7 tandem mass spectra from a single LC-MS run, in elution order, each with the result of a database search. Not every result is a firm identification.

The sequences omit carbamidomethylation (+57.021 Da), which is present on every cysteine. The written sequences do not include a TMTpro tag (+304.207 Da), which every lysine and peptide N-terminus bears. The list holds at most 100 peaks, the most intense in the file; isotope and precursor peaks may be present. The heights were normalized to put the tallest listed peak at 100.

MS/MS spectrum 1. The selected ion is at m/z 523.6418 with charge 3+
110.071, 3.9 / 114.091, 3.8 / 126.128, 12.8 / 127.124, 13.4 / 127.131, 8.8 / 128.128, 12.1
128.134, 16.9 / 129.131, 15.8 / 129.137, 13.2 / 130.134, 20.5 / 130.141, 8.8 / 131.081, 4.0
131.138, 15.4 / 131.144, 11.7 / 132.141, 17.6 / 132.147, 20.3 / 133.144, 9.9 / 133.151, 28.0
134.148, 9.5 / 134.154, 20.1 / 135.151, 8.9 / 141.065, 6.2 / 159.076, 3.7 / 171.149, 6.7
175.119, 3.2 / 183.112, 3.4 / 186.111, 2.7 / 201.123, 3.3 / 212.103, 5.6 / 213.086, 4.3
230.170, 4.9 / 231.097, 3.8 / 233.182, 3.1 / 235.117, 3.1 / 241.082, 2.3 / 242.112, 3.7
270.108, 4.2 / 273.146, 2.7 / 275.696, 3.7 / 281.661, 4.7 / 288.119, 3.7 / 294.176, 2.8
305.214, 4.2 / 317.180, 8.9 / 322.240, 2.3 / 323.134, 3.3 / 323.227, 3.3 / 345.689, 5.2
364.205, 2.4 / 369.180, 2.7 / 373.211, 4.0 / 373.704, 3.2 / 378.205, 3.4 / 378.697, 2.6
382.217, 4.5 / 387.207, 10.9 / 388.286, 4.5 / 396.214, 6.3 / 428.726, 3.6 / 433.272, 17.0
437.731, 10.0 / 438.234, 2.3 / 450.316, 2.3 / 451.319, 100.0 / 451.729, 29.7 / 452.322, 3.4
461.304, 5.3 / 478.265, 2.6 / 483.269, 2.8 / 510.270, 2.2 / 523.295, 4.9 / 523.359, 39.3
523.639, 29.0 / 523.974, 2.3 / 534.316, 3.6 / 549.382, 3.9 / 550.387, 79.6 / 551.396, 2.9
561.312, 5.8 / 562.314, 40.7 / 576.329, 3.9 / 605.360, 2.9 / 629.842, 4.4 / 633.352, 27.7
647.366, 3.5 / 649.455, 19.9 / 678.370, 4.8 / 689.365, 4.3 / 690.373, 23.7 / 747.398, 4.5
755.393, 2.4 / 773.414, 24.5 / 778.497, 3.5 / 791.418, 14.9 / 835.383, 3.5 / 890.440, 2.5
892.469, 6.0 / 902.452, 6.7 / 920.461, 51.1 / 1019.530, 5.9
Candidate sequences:
1) QEAGTEVVK	high, 99%
Precursor mass error: -2.0 ppm
Specificity: one end was not made by the enzyme
Residues the ladder does not order: none
Peak assignments:
126.13: reporter ion
127.12: reporter ion
127.13: reporter ion
128.13: reporter ion
128.13: reporter ion
129.13: reporter ion
129.14: reporter ion
130.13: reporter ion
130.14: reporter ion
131.08: internal-GT-CO
131.14: reporter ion
131.14: reporter ion
132.14: reporter ion
132.15: reporter ion
133.14: reporter ion
133.15: reporter ion
134.15: reporter ion
134.15: reporter ion
135.15: reporter ion
141.07: internal-GT-H2O
159.08: internal-GT
213.09: internal-TE-H2O
231.10: internal-TE
270.11: internal-GTE-H2O
275.70: y(2)++
288.12: internal-GTE
305.21: intact tag
433.27: b(1)
451.32: y(1)
452.32: y(1) iso1
523.64: prec+++
523.97: prec+++ iso1
534.32: a(2)
550.39: y(2)
562.31: b(2)
605.36: a(3)
633.35: b(3)
649.46: y(3)
690.37: b(4)
773.41: b(5)-H2O
778.50: y(4)
791.42: b(5)
892.47: a(6)
902.45: b(6)-H2O
920.46: b(6)
1019.53: b(7)

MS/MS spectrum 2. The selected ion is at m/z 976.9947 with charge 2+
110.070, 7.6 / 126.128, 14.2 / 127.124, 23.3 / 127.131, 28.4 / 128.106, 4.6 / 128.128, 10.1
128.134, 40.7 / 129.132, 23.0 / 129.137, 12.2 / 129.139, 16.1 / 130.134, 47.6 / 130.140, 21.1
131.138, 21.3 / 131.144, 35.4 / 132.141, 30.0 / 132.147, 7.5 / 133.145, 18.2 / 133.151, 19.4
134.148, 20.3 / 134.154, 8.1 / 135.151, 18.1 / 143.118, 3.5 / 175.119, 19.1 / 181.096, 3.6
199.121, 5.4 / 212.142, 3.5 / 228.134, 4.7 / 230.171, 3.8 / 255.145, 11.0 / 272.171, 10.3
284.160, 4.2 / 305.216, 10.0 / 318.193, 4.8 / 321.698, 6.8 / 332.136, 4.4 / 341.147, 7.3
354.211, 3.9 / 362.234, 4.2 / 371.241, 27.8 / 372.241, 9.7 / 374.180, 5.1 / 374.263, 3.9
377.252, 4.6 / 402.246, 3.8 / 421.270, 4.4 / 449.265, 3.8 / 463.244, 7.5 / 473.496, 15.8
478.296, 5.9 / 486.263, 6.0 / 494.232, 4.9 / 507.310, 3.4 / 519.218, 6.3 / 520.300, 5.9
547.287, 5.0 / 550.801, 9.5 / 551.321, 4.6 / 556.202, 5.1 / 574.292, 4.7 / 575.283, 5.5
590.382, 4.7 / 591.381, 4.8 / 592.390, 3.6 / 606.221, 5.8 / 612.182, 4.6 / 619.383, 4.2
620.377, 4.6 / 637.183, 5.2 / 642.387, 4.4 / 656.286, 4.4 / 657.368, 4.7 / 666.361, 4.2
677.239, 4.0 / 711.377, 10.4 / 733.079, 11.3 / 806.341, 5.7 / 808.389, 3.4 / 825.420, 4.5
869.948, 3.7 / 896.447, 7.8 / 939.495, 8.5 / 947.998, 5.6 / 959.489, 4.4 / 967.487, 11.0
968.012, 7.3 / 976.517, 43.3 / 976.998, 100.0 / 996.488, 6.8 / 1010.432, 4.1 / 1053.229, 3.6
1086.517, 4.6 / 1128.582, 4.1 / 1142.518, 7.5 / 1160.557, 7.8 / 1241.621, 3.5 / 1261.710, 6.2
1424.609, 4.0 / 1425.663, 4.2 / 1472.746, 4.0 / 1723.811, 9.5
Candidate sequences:
1) GSGISSYGNNPQDVPR with an M+1 precursor	high, 99%
Residues the ladder does not order: G3-I4, S5-Y7, G8-N9, P11-Q12
Peak assignments:
126.13: reporter ion
127.12: reporter ion
127.13: reporter ion
128.13: reporter ion
128.13: reporter ion
129.13: reporter ion
129.14: reporter ion
129.14: reporter ion
130.13: reporter ion
130.14: reporter ion
131.14: reporter ion
131.14: reporter ion
132.14: reporter ion
132.15: reporter ion
133.15: reporter ion
133.15: reporter ion
134.15: reporter ion
134.15: reporter ion
135.15: reporter ion
175.12: y(1)
255.15: y(2)-NH3
272.17: y(2)
305.22: intact tag
341.15: internal-PQD
354.21: y(3)-NH3
362.23: b(1)
371.24: y(3)
372.24: y(3) iso1
421.27: a(2)
449.27: b(2)
478.30: a(3)
486.26: y(4)
591.38: a(4)
619.38: b(4)
711.38: y(6)
808.39: y(7)-NH3
825.42: y(7)
967.49: prec-H2O++
996.49: y(9)
1142.52: y(10)-NH3
1241.62: b(10)

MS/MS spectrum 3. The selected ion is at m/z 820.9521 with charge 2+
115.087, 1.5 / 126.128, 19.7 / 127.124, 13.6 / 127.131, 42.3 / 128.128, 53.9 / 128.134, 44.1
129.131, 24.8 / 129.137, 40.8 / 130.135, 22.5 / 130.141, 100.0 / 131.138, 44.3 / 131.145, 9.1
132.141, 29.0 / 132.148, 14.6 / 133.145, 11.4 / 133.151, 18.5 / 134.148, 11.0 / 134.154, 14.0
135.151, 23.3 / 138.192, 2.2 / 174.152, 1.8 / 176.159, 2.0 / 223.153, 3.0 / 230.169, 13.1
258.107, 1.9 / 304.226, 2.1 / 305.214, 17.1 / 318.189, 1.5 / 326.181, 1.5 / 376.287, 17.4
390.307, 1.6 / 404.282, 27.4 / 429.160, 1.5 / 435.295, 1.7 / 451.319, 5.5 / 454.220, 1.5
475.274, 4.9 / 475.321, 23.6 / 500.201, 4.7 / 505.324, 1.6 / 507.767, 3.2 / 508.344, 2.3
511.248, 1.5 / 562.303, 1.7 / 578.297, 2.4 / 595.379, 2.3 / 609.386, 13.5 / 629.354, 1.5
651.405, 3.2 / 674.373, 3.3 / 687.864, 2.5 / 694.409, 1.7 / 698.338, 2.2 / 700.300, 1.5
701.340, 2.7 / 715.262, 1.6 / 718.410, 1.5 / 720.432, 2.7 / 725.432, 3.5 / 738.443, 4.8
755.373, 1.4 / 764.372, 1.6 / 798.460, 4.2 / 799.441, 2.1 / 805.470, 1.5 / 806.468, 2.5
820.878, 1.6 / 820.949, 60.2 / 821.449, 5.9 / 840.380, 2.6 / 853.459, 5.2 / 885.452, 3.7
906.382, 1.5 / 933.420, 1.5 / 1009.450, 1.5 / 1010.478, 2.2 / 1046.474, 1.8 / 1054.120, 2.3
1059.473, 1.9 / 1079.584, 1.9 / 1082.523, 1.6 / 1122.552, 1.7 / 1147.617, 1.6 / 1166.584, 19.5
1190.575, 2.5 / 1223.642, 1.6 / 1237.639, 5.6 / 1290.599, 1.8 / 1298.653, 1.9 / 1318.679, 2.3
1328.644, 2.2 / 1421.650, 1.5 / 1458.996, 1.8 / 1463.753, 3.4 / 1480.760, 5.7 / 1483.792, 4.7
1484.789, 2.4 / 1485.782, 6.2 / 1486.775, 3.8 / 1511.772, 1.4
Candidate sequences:
1) VAPTDDETGK	high, 99%
Precursor mass error: -1.1 ppm
Specificity: one end was not made by the enzyme
Residues the ladder does not order: P3-D5
Peak assignments:
126.13: reporter ion
127.12: reporter ion
127.13: reporter ion
128.13: reporter ion
128.13: reporter ion
129.13: reporter ion
129.14: reporter ion
130.14: reporter ion
130.14: reporter ion
131.14: reporter ion
131.15: reporter ion
132.14: reporter ion
132.15: reporter ion
133.15: reporter ion
133.15: reporter ion
134.15: reporter ion
134.15: reporter ion
135.15: reporter ion
305.21: intact tag
376.29: a(1)
404.28: b(1)
429.16: internal-PTDD
451.32: y(1)
475.32: b(2)
508.34: y(2)
609.39: y(3)
720.43: y(4)-H2O
738.44: y(4)
820.95: prec++
821.45: prec++ iso1
853.46: y(5)
885.45: b(6)-H2O
1166.58: y(8)
1190.58: b(9)
1237.64: y(9)

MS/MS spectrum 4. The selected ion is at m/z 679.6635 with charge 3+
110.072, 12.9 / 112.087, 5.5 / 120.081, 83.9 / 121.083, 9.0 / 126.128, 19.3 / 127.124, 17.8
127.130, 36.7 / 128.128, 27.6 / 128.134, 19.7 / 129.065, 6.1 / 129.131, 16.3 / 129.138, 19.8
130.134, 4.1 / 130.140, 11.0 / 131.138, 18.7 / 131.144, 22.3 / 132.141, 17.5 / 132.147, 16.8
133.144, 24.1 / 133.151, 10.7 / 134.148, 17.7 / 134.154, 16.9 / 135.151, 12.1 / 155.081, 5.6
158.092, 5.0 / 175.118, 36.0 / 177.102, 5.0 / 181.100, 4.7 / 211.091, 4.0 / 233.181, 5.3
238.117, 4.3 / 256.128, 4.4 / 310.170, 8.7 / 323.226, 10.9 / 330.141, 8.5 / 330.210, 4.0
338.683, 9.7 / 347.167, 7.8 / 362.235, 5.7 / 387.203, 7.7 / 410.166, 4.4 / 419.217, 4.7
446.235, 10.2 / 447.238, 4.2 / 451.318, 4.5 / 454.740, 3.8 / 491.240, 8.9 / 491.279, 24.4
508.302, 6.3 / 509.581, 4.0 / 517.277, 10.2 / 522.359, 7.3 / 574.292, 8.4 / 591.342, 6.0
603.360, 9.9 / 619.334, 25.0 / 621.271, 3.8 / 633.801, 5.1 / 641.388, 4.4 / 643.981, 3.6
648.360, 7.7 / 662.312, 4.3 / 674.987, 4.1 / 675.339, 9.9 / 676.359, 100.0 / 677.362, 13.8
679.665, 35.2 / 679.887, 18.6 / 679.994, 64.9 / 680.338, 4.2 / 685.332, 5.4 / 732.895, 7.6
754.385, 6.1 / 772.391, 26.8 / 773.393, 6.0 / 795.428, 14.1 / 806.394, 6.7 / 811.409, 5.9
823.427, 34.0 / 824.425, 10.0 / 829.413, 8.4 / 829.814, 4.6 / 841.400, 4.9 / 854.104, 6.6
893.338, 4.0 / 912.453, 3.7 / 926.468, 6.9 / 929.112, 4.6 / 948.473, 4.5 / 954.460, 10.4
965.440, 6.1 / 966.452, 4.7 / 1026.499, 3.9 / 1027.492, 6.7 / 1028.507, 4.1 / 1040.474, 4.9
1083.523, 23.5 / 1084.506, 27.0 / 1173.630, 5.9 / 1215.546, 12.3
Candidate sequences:
1) GEQGFMGNT[Dehydrated]GPTGAVGDR	fairly high, 90%
Precursor mass error: -1.0 ppm
Residues the ladder does not order: G16-D17
Peak assignments:
112.09: imm. R-NH3
120.08: imm. F
121.08: imm. F iso1
126.13: reporter ion
127.12: reporter ion
127.13: reporter ion
128.13: reporter ion
128.13: reporter ion
129.07: internal-GA
129.13: reporter ion
129.14: reporter ion
130.13: reporter ion
130.14: reporter ion
131.14: reporter ion
131.14: reporter ion
132.14: reporter ion
132.15: reporter ion
133.14: reporter ion
133.15: reporter ion
134.15: reporter ion
134.15: reporter ion
135.15: reporter ion
155.08: internal-GP
158.09: y(1)-NH3
175.12: y(1)
238.12: internal-T[Dehydrated]GP
256.13: internal-GPT
330.14: y(3)-NH3
347.17: y(3)
362.24: b(1)
446.24: y(4)
447.24: y(4) iso1
491.28: b(2)
517.28: y(5)
574.29: y(6)
591.34: a(3)
619.33: b(3)
648.36: a(4)
675.34: y(7)
676.36: b(4)
677.36: b(4) iso1
679.67: prec+++
679.99: prec+++ iso1
754.39: y(8)-H2O
772.39: y(8)
773.39: y(8) iso1
795.43: a(5)
806.39: b(5)-NH3
811.41: y(9)-H2O
823.43: b(5)
824.43: b(5) iso1
829.41: y(9)
912.45: y(10)
926.47: a(6)
954.46: b(6)
1026.50: y(11)
1083.52: y(12)

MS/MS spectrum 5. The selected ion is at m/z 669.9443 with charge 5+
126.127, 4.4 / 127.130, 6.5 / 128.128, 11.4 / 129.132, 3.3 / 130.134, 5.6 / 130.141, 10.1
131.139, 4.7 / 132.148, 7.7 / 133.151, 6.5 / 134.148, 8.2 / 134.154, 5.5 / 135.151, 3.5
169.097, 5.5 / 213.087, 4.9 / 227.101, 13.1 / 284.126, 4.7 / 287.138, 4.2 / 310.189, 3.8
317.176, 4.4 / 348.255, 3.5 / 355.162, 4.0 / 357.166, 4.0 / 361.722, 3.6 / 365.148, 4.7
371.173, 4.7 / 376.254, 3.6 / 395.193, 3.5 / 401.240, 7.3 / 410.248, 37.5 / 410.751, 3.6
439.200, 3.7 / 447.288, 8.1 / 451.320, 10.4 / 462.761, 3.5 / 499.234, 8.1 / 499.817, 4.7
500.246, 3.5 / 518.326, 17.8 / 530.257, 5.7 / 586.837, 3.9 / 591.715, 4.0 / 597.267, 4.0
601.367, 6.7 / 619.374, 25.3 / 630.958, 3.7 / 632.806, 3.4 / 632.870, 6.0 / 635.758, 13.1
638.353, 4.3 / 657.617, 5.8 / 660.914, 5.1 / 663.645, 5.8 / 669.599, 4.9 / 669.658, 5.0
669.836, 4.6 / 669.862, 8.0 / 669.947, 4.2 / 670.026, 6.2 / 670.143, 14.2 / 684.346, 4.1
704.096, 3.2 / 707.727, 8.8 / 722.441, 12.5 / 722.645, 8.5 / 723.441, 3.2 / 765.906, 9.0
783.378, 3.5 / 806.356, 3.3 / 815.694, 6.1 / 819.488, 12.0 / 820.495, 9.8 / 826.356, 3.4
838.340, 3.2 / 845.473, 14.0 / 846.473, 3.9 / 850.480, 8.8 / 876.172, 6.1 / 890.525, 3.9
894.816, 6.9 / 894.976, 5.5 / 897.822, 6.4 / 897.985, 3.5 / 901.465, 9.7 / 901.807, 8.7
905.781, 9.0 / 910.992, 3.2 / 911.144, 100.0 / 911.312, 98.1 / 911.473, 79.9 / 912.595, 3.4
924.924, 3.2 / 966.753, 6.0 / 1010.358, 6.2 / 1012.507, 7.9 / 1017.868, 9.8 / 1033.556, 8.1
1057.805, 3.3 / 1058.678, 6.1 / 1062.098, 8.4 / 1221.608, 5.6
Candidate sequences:
1) AAATPEPAMAQPDSTAPEGATGQAPPSSK with an M+1 precursor	fairly high, 90%
Residues the ladder does not order: P5-E6, P7-A16, P17-Q23, P26-S28
Peak assignments:
126.13: reporter ion
127.13: reporter ion
128.13: reporter ion
129.13: reporter ion
130.13: reporter ion
130.14: reporter ion
131.14: reporter ion
132.15: reporter ion
133.15: reporter ion
134.15: reporter ion
134.15: reporter ion
135.15: reporter ion
284.13: internal-PEG
287.14: internal-TGQ
348.26: a(1)
355.16: internal-APEG
361.72: y(4)++
371.17: internal-PAMA
376.25: b(1)
395.19: internal-PEPA
401.24: y(5)-H2O++
410.25: y(5)++
410.75: y(5)++ iso1
447.29: b(2)
451.32: y(1)
499.23: internal-PAMAQ
518.33: b(3)
597.27: internal-PEPAMA
601.37: b(4)-H2O
619.37: b(4)
722.44: y(4)
723.44: y(4) iso1
765.91: y(13)++
819.49: y(5)
820.50: y(5) iso1
845.47: b(6)
846.47: b(6) iso1
890.53: y(6)

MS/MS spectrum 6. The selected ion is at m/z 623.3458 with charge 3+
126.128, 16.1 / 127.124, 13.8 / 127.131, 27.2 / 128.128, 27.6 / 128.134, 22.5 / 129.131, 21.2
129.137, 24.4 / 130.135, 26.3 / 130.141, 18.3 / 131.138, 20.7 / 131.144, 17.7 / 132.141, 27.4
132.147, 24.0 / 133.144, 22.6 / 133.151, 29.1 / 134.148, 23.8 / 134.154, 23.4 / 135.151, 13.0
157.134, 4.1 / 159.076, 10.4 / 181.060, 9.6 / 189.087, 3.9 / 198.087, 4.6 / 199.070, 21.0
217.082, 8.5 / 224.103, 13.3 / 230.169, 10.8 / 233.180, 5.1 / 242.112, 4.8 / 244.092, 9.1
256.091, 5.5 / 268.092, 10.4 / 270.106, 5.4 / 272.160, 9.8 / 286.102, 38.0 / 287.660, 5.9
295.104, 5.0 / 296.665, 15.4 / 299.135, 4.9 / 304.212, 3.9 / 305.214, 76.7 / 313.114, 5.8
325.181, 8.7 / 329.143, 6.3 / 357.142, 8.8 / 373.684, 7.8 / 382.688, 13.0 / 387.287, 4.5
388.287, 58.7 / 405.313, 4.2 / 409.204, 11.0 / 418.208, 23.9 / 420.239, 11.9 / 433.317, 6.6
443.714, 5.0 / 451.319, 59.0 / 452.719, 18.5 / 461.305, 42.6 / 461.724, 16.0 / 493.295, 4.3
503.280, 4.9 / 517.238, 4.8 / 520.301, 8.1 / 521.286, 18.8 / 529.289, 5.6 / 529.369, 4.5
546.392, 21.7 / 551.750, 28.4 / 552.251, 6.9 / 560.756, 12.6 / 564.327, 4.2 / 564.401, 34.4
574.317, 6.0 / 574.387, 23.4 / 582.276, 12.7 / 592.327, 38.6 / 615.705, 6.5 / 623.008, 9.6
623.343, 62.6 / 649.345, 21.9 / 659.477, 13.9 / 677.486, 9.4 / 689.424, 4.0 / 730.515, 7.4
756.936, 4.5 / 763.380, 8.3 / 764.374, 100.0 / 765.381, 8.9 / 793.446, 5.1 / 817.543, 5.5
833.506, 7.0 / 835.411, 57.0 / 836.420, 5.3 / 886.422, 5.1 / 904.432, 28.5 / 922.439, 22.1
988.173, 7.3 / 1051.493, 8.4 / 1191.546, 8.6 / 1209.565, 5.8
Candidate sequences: no reliable match

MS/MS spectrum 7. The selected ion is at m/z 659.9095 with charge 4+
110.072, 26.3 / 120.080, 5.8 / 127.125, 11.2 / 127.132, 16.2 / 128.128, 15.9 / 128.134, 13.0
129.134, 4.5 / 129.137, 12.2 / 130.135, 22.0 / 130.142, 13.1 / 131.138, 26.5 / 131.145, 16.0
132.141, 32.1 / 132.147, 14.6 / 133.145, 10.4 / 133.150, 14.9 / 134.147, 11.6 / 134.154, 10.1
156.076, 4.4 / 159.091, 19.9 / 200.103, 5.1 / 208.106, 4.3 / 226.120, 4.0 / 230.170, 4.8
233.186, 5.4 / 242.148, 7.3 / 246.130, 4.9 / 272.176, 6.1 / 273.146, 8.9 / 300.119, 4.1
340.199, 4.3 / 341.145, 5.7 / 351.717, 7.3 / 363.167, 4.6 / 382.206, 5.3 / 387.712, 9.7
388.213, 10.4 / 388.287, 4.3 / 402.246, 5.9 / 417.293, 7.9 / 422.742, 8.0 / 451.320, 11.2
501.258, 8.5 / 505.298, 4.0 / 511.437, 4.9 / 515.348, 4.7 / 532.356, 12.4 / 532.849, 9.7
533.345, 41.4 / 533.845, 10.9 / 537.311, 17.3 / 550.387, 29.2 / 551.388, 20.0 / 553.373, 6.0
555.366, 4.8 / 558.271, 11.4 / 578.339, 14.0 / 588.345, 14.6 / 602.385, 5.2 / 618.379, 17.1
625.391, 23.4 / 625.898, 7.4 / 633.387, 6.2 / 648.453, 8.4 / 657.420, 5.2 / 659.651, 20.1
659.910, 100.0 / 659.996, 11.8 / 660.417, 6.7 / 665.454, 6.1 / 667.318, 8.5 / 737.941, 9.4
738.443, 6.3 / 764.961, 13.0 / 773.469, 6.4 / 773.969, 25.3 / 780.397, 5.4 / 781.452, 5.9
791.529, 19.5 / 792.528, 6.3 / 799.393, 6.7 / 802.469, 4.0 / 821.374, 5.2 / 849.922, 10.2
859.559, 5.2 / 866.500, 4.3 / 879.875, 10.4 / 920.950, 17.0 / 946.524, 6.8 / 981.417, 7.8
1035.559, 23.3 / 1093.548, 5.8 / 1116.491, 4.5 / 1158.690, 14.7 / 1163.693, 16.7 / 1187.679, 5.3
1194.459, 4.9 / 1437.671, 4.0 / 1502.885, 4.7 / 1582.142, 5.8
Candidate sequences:
1) NTLKPSPQAWLQLVK with an M+1 precursor	high, 99%
Residues the ladder does not order: N1-L3, P5-S6, P7-Q8, Q12-L13
Peak assignments:
127.13: reporter ion
127.13: reporter ion
128.13: reporter ion
128.13: reporter ion
129.13: reporter ion
129.14: reporter ion
130.14: reporter ion
130.14: reporter ion
131.14: reporter ion
131.15: reporter ion
132.14: reporter ion
132.15: reporter ion
133.15: reporter ion
133.15: reporter ion
134.15: reporter ion
134.15: reporter ion
159.09: imm. W
451.32: y(1)
533.35: b(4)++
533.85: b(4)++ iso1
550.39: y(2)
551.39: y(2) iso1
625.39: b(6)++
625.90: b(6)++ iso1
633.39: b(3)
667.32: internal-PSPQAW
737.94: b(8)++
738.44: b(8)++ iso1
764.96: b(9)-NH3++
773.47: b(9)++
773.97: b(9)++ iso1
791.53: y(4)
792.53: y(4) iso1
866.50: b(10)++

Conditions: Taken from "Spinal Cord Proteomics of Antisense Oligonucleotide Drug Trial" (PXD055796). Source species: Homo sapiens. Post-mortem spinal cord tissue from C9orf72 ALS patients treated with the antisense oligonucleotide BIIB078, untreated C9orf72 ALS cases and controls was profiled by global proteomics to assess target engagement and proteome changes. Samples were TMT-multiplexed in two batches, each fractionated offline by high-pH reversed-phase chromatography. Sample details: run type: fraction series; material: spinal cord tissue; extract: high-pH reversed-phase peptide fraction; fraction: 57. The proteins had been digested by trypsin. Instrument = Orbitrap Astral; fragmentation = HCD.